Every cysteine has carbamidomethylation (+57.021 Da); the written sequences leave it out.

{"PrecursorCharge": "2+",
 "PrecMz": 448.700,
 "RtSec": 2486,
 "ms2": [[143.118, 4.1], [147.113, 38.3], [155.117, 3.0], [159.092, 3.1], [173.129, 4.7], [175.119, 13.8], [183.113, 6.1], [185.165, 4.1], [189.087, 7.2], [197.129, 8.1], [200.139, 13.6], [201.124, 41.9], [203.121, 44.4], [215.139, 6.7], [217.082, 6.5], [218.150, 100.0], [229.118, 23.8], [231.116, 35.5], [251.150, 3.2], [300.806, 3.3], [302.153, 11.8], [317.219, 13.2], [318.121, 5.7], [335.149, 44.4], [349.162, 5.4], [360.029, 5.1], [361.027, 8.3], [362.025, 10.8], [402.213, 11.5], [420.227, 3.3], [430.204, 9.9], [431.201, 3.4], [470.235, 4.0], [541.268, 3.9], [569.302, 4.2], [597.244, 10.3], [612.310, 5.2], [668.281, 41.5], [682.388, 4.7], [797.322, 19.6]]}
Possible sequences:
1. VEAFDCR	99%
Modified residues: only the fixed ones; Elemental formula: C37H57N11O13S; Source protein: Acetyl-coenzyme A thioesterase (Acot12, Q99NB7); Location: 266-272; Species: Rattus norvegicus
Annotation:
m/z 335.149: y2
m/z 201.124: a2
m/z 668.281: y5
m/z 229.118: b2
m/z 797.322: y6
m/z 175.119: y1
m/z 597.244: y4
m/z 318.121: y2-NH3

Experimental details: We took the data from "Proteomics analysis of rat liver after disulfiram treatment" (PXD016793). The sample was sourced from Rattus norvegicus. Recorded for this sample: strain: Sprague-Dawley; material: liver; treatment: none (standard diet alone); dose: 0 mg/kg body weight; medium: standard diet; time: 12 weeks. The protease used was trypsin. The mass spectrometer used was Q Exactive, with HCD as the fragmentation method.